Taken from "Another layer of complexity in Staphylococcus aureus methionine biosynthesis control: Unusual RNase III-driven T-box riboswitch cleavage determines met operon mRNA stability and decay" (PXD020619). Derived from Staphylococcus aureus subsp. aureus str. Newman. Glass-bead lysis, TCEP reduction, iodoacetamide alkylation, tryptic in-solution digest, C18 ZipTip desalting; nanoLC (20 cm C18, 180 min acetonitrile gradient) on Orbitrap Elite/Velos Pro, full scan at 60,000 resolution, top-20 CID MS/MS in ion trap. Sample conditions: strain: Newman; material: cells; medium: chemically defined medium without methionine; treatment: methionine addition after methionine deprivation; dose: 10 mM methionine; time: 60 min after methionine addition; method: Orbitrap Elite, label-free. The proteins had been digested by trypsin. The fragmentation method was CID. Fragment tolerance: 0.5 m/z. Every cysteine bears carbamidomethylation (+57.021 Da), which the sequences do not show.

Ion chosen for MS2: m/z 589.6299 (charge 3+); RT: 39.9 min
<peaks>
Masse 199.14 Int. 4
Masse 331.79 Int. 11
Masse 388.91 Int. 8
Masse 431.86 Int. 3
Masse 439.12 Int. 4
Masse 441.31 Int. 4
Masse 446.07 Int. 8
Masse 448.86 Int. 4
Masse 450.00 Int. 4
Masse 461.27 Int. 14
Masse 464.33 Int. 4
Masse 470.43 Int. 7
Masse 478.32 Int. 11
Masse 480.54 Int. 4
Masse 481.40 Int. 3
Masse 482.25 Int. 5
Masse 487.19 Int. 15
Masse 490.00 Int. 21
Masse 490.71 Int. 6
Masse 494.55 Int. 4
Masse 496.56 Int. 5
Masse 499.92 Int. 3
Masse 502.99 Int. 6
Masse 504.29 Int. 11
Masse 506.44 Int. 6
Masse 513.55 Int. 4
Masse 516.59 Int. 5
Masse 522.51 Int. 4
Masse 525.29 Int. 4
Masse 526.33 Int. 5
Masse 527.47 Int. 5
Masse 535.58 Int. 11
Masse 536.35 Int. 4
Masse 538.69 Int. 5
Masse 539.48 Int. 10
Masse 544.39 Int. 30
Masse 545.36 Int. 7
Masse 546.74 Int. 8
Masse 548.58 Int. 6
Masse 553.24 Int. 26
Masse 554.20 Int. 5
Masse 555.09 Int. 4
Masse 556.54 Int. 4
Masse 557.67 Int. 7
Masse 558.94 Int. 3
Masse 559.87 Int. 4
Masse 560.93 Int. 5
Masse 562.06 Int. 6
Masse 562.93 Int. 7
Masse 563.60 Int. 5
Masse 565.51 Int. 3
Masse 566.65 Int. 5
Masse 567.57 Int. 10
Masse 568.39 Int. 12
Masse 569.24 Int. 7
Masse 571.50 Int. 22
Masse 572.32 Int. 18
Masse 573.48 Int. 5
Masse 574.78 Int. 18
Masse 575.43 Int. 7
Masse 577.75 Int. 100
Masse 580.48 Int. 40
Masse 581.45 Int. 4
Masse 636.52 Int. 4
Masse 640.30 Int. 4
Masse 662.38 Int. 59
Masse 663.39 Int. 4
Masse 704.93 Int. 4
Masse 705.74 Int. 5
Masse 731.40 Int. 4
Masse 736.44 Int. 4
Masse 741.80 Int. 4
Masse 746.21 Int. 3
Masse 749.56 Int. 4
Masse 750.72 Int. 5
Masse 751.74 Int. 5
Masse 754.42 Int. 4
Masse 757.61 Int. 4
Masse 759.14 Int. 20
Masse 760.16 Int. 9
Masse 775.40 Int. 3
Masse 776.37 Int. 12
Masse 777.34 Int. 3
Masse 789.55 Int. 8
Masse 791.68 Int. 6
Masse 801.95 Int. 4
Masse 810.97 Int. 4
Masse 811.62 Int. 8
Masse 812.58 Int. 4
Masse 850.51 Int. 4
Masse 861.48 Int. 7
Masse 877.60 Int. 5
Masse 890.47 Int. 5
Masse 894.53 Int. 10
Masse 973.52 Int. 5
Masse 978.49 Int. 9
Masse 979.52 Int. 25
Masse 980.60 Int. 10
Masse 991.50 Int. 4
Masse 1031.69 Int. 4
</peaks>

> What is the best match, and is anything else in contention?
NKQVDGFTTNPSLM[+15.9949]AK, 99%

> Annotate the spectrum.
* 478.32 = y4
* 662.38 = y6
* 331.79 = y6++
* 776.37 = y7
* 388.91 = y7++
* 877.60 = y8
* 978.49 = y9
* 490.00 = y9++
* 470.43 = b4
* 890.47 = b8
* 446.07 = b8++
* 991.50 = b9
* 553.24 = b10++
* 461.27 = y4-NH3
* 568.39 = b5-NH3
* 487.19 = b9-H2O++
* 544.39 = b10-H2O++
* 663.39 = y6 isotope
* 777.34 = y7 isotope

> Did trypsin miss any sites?
Count: 1. Location: after K2.

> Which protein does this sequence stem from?
Transaldolase (NWMN_1672, A0A0H3K955), residues 24 to 39.

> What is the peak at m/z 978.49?
m/z 978.49: y9, the last 9 residues (TTNPSLMAK), charge 1+.